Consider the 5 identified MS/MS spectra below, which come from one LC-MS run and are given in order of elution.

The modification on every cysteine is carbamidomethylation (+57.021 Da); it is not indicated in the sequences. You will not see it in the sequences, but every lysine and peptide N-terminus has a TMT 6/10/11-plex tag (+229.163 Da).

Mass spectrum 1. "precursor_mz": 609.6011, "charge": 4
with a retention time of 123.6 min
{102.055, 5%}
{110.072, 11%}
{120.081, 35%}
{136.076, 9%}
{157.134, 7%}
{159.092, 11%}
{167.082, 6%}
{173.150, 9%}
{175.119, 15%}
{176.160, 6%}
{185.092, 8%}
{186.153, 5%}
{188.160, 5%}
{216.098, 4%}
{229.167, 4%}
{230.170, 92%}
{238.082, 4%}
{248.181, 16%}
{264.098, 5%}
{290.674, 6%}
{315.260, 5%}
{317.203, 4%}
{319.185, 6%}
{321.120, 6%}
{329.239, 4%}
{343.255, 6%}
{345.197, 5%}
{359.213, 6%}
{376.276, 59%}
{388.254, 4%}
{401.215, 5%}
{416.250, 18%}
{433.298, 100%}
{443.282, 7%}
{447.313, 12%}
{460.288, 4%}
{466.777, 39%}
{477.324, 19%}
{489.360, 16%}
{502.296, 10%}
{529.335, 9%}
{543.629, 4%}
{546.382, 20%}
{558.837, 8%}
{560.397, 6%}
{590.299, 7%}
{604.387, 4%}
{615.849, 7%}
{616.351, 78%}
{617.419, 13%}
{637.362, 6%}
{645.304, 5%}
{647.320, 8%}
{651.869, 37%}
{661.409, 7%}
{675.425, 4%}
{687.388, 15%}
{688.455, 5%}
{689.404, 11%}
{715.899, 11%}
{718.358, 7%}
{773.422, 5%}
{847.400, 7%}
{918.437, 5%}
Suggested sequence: EKTDALDAAGNTTAAIGK isolated at M+1
Estimated confidence: 0.98
Ions assigned:
{102.055, 5%} [immonium E]
{110.072, 11%} [n/a]
{120.081, 35%} [n/a]
{136.076, 9%} [n/a]
{157.134, 7%} [n/a]
{159.092, 11%} [n/a]
{167.082, 6%} [n/a]
{173.150, 9%} [n/a]
{175.119, 15%} [n/a]
{176.160, 6%} [n/a]
{185.092, 8%} [n/a]
{186.153, 5%} [n/a]
{188.160, 5%} [n/a]
{216.098, 4%} [int NT]
{229.167, 4%} [n/a]
{230.170, 92%} [tag ion]
{238.082, 4%} [n/a]
{248.181, 16%} [n/a]
{264.098, 5%} [n/a]
{290.674, 6%} [n/a]
{315.260, 5%} [n/a]
{317.203, 4%} [n/a]
{319.185, 6%} [n/a]
{321.120, 6%} [n/a]
{329.239, 4%} [n/a]
{343.255, 6%} [n/a]
{345.197, 5%} [n/a]
{359.213, 6%} [b1]
{376.276, 59%} [y1]
{388.254, 4%} [n/a]
{401.215, 5%} [n/a]
{416.250, 18%} [n/a]
{433.298, 100%} [y2]
{443.282, 7%} [n/a]
{447.313, 12%} [n/a]
{460.288, 4%} [n/a]
{466.777, 39%} [b4^2+]
{477.324, 19%} [n/a]
{489.360, 16%} [n/a]
{502.296, 10%} [b5^2+]
{529.335, 9%} [n/a]
{543.629, 4%} [n/a]
{546.382, 20%} [y3]
{558.837, 8%} [b6^2+]
{560.397, 6%} [n/a]
{590.299, 7%} [n/a]
{604.387, 4%} [n/a]
{615.849, 7%} [n/a]
{616.351, 78%} [b7^2+]
{617.419, 13%} [y4]
{637.362, 6%} [n/a]
{645.304, 5%} [n/a]
{647.320, 8%} [n/a]
{651.869, 37%} [b8^2+]
{661.409, 7%} [n/a]
{675.425, 4%} [n/a]
{687.388, 15%} [b9^2+]
{688.455, 5%} [y5]
{689.404, 11%} [n/a]
{715.899, 11%} [b10^2+]
{718.358, 7%} [n/a]
{773.422, 5%} [n/a]
{847.400, 7%} [n/a]
{918.437, 5%} [n/a]

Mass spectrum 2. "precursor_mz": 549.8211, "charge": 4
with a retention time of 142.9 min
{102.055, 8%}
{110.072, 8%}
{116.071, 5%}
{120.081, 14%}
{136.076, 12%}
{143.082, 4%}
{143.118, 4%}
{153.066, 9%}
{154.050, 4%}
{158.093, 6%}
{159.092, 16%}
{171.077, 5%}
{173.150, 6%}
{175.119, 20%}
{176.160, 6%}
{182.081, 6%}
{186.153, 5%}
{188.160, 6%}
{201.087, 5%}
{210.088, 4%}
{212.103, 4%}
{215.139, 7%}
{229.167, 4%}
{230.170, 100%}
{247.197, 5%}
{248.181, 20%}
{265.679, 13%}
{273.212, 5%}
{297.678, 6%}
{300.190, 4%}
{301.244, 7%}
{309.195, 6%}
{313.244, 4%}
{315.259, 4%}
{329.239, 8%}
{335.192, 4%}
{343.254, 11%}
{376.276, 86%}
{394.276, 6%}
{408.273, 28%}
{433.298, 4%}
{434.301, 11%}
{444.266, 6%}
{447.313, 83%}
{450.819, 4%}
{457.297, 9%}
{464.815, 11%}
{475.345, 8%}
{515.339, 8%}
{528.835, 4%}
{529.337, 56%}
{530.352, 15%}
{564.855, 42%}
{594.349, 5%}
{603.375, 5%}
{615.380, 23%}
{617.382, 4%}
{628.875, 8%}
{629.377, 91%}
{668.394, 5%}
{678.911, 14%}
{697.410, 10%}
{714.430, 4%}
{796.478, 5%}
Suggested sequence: VKELEAEVASSM(+15.99)AK isolated at M+1
Estimated confidence: 0.99
Ions assigned:
{102.055, 8%} [immonium E]
{110.072, 8%} [n/a]
{116.071, 5%} [n/a]
{120.081, 14%} [n/a]
{136.076, 12%} [n/a]
{143.082, 4%} [n/a]
{143.118, 4%} [n/a]
{153.066, 9%} [n/a]
{154.050, 4%} [n/a]
{158.093, 6%} [n/a]
{159.092, 16%} [n/a]
{171.077, 5%} [n/a]
{173.150, 6%} [n/a]
{175.119, 20%} [n/a]
{176.160, 6%} [n/a]
{182.081, 6%} [n/a]
{186.153, 5%} [n/a]
{188.160, 6%} [n/a]
{201.087, 5%} [int EA]
{210.088, 4%} [n/a]
{212.103, 4%} [n/a]
{215.139, 7%} [n/a]
{229.167, 4%} [n/a]
{230.170, 100%} [tag ion]
{247.197, 5%} [n/a]
{248.181, 20%} [n/a]
{265.679, 13%} [y3-CH4SO^2+]
{273.212, 5%} [n/a]
{297.678, 6%} [y3^2+]
{300.190, 4%} [n/a]
{301.244, 7%} [a1]
{309.195, 6%} [n/a]
{313.244, 4%} [n/a]
{315.259, 4%} [n/a]
{329.239, 8%} [b1]
{335.192, 4%} [n/a]
{343.254, 11%} [n/a]
{376.276, 86%} [y1]
{394.276, 6%} [n/a]
{408.273, 28%} [b3^2+]
{433.298, 4%} [n/a]
{434.301, 11%} [n/a]
{444.266, 6%} [n/a]
{447.313, 83%} [y2]
{450.819, 4%} [n/a]
{457.297, 9%} [n/a]
{464.815, 11%} [b4^2+]
{475.345, 8%} [n/a]
{515.339, 8%} [n/a]
{528.835, 4%} [n/a]
{529.337, 56%} [b5^2+]
{530.352, 15%} [y3-CH4SO]
{564.855, 42%} [b6^2+]
{594.349, 5%} [y3]
{603.375, 5%} [n/a]
{615.380, 23%} [n/a]
{617.382, 4%} [y4-CH4SO]
{628.875, 8%} [n/a]
{629.377, 91%} [b7^2+]
{668.394, 5%} [n/a]
{678.911, 14%} [b8^2+]
{697.410, 10%} [n/a]
{714.430, 4%} [b9^2+]
{796.478, 5%} [n/a]

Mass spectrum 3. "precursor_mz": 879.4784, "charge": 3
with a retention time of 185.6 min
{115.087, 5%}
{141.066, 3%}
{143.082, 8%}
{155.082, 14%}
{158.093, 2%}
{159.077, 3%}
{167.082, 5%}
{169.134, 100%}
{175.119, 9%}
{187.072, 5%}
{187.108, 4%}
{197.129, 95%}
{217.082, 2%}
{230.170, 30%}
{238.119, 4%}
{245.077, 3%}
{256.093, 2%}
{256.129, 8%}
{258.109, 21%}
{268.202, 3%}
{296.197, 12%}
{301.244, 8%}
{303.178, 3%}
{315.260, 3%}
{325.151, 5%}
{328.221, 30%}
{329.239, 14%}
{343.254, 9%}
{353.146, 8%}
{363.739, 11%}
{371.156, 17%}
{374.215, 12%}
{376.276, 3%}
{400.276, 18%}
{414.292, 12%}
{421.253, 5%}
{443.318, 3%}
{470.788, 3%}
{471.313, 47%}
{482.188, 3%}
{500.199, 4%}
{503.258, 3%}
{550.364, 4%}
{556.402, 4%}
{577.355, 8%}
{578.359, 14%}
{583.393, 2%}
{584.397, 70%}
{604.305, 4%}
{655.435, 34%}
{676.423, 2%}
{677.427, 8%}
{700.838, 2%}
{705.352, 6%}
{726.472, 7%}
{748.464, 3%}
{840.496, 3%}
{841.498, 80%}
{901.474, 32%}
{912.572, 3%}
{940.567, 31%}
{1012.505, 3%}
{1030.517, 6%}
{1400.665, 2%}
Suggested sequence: VAAIAADVPVVPGTDEPVTTEAGAR isolated at M+1
Estimated confidence: 0.99
Ions assigned:
{115.087, 5%} [int AA-CO]
{141.066, 3%} [int GT-H2O]
{143.082, 8%} [int AA]
{155.082, 14%} [int PG]
{158.093, 2%} [y1-NH3]
{159.077, 3%} [int GT]
{167.082, 5%} [n/a]
{169.134, 100%} [int VP-CO]
{175.119, 9%} [y1]
{187.072, 5%} [int AD]
{187.108, 4%} [n/a]
{197.129, 95%} [int VP]
{217.082, 2%} [int TD]
{230.170, 30%} [tag ion]
{238.119, 4%} [int PGT-H2O]
{245.077, 3%} [int DE]
{256.093, 2%} [n/a]
{256.129, 8%} [int PGT]
{258.109, 21%} [int AAD]
{268.202, 3%} [n/a]
{296.197, 12%} [int VPV]
{301.244, 8%} [a1]
{303.178, 3%} [y3]
{315.260, 3%} [n/a]
{325.151, 5%} [n/a]
{328.221, 30%} [n/a]
{329.239, 14%} [b1]
{343.254, 9%} [n/a]
{353.146, 8%} [n/a]
{363.739, 11%} [n/a]
{371.156, 17%} [int PGTD]
{374.215, 12%} [y4]
{376.276, 3%} [n/a]
{400.276, 18%} [b2]
{414.292, 12%} [n/a]
{421.253, 5%} [n/a]
{443.318, 3%} [a3]
{470.788, 3%} [n/a]
{471.313, 47%} [b3]
{482.188, 3%} [n/a]
{500.199, 4%} [int PGTDE]
{503.258, 3%} [y5]
{550.364, 4%} [n/a]
{556.402, 4%} [a4]
{577.355, 8%} [n/a]
{578.359, 14%} [n/a]
{583.393, 2%} [n/a]
{584.397, 70%} [b4]
{604.305, 4%} [y6]
{655.435, 34%} [b5]
{676.423, 2%} [n/a]
{677.427, 8%} [n/a]
{700.838, 2%} [y14^2+]
{705.352, 6%} [y7]
{726.472, 7%} [b6]
{748.464, 3%} [n/a]
{840.496, 3%} [n/a]
{841.498, 80%} [b7]
{901.474, 32%} [y9]
{912.572, 3%} [a8]
{940.567, 31%} [b8]
{1012.505, 3%} [y10-H2O]
{1030.517, 6%} [y10]
{1400.665, 2%} [y14]

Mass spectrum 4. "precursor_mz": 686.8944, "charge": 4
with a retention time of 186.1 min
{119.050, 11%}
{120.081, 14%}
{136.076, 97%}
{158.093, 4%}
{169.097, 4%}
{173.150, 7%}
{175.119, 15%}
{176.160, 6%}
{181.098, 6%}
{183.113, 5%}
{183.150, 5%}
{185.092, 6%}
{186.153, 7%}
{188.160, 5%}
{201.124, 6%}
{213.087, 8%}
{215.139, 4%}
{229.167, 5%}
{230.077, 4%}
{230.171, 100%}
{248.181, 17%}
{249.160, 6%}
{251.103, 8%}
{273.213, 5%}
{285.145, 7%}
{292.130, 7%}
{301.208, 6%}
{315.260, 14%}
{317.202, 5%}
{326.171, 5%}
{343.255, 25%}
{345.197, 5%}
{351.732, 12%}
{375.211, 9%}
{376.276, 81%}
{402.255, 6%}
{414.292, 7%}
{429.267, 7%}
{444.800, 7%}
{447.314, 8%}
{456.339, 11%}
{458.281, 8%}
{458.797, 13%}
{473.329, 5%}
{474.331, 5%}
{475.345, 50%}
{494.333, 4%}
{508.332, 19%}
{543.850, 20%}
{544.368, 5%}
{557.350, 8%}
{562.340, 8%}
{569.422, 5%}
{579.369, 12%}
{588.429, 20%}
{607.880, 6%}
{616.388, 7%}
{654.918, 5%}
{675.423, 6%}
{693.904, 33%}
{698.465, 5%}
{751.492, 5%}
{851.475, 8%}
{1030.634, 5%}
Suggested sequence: KDTLVAAGGDLSDYQYIVK isolated at M+1
Estimated confidence: 0.99
Ions assigned:
{119.050, 11%} [n/a]
{120.081, 14%} [n/a]
{136.076, 97%} [immonium Y]
{158.093, 4%} [n/a]
{169.097, 4%} [n/a]
{173.150, 7%} [n/a]
{175.119, 15%} [n/a]
{176.160, 6%} [n/a]
{181.098, 6%} [n/a]
{183.113, 5%} [int LS-H2O]
{183.150, 5%} [n/a]
{185.092, 6%} [n/a]
{186.153, 7%} [n/a]
{188.160, 5%} [n/a]
{201.124, 6%} [int LS]
{213.087, 8%} [n/a]
{215.139, 4%} [int TL]
{229.167, 5%} [n/a]
{230.077, 4%} [int GGD]
{230.171, 100%} [tag ion]
{248.181, 17%} [n/a]
{249.160, 6%} [n/a]
{251.103, 8%} [n/a]
{273.213, 5%} [n/a]
{285.145, 7%} [n/a]
{292.130, 7%} [int YQ]
{301.208, 6%} [n/a]
{315.260, 14%} [n/a]
{317.202, 5%} [n/a]
{326.171, 5%} [n/a]
{343.255, 25%} [n/a]
{345.197, 5%} [n/a]
{351.732, 12%} [b2^2+]
{375.211, 9%} [n/a]
{376.276, 81%} [y1]
{402.255, 6%} [b3^2+]
{414.292, 7%} [n/a]
{429.267, 7%} [n/a]
{444.800, 7%} [n/a]
{447.314, 8%} [n/a]
{456.339, 11%} [n/a]
{458.281, 8%} [n/a]
{458.797, 13%} [b4^2+]
{473.329, 5%} [n/a]
{474.331, 5%} [n/a]
{475.345, 50%} [y2]
{494.333, 4%} [n/a]
{508.332, 19%} [b5^2+]
{543.850, 20%} [b6^2+]
{544.368, 5%} [n/a]
{557.350, 8%} [n/a]
{562.340, 8%} [n/a]
{569.422, 5%} [n/a]
{579.369, 12%} [b7^2+]
{588.429, 20%} [y3]
{607.880, 6%} [b8^2+]
{616.388, 7%} [n/a]
{654.918, 5%} [n/a]
{675.423, 6%} [n/a]
{693.904, 33%} [b10^2+]
{698.465, 5%} [n/a]
{751.492, 5%} [y4]
{851.475, 8%} [b13^2+]
{1030.634, 5%} [n/a]

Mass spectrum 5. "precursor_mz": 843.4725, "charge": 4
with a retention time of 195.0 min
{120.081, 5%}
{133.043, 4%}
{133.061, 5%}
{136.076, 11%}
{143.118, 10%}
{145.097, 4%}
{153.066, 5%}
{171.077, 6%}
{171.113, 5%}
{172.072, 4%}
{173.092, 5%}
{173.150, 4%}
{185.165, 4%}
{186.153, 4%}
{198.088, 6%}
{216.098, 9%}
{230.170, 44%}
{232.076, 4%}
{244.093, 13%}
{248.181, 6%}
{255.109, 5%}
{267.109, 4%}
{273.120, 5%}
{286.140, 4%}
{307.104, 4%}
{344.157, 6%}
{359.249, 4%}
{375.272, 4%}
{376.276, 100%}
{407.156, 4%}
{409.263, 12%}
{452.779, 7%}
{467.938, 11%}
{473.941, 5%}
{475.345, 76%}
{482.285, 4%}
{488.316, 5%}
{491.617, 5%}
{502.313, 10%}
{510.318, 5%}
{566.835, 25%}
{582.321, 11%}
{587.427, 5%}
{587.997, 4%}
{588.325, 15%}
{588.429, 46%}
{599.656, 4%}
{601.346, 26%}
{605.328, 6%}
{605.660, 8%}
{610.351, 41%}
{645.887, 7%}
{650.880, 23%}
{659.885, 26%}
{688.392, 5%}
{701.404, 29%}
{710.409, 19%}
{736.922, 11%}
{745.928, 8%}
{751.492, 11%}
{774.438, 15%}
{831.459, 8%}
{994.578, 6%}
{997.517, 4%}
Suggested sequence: KTESVESVTAGNTCALVGIDQYIVK isolated at M+1
Estimated confidence: 0.99
Ions assigned:
{120.081, 5%} [n/a]
{133.043, 4%} [immonium C(cam)]
{133.061, 5%} [n/a]
{136.076, 11%} [immonium Y]
{143.118, 10%} [int GI-CO]
{145.097, 4%} [int TA-CO]
{153.066, 5%} [n/a]
{171.077, 6%} [n/a]
{171.113, 5%} [int GI]
{172.072, 4%} [int GN]
{173.092, 5%} [int TA]
{173.150, 4%} [n/a]
{185.165, 4%} [n/a]
{186.153, 4%} [n/a]
{198.088, 6%} [int NT-H2O]
{216.098, 9%} [int NT]
{230.170, 44%} [tag ion]
{232.076, 4%} [int CA]
{244.093, 13%} [int DQ]
{248.181, 6%} [n/a]
{255.109, 5%} [int GNT-H2O]
{267.109, 4%} [n/a]
{273.120, 5%} [int GNT]
{286.140, 4%} [int GID]
{307.104, 4%} [n/a]
{344.157, 6%} [int TAGN]
{359.249, 4%} [y1-NH3]
{375.272, 4%} [n/a]
{376.276, 100%} [y1]
{407.156, 4%} [int DQY]
{409.263, 12%} [b3^2+]
{452.779, 7%} [b4^2+]
{467.938, 11%} [n/a]
{473.941, 5%} [n/a]
{475.345, 76%} [y2]
{482.285, 4%} [n/a]
{488.316, 5%} [n/a]
{491.617, 5%} [n/a]
{502.313, 10%} [b5^2+]
{510.318, 5%} [n/a]
{566.835, 25%} [b6^2+]
{582.321, 11%} [n/a]
{587.427, 5%} [b1]
{587.997, 4%} [n/a]
{588.325, 15%} [n/a]
{588.429, 46%} [y3]
{599.656, 4%} [n/a]
{601.346, 26%} [b7-H2O^2+]
{605.328, 6%} [n/a]
{605.660, 8%} [n/a]
{610.351, 41%} [b7^2+]
{645.887, 7%} [n/a]
{650.880, 23%} [b8-H2O^2+]
{659.885, 26%} [b8^2+]
{688.392, 5%} [n/a]
{701.404, 29%} [b9-H2O^2+]
{710.409, 19%} [b9^2+]
{736.922, 11%} [b10-H2O^2+]
{745.928, 8%} [b10^2+]
{751.492, 11%} [y4]
{774.438, 15%} [b11^2+]
{831.459, 8%} [b12^2+]
{994.578, 6%} [y6]
{997.517, 4%} [b15^2+]

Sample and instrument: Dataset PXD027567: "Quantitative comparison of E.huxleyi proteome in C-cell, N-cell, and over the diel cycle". Sample organism: Emiliania huxleyi. The protease used was trypsin. Recorded with HCD fragmentation (instrument: Q Exactive HF).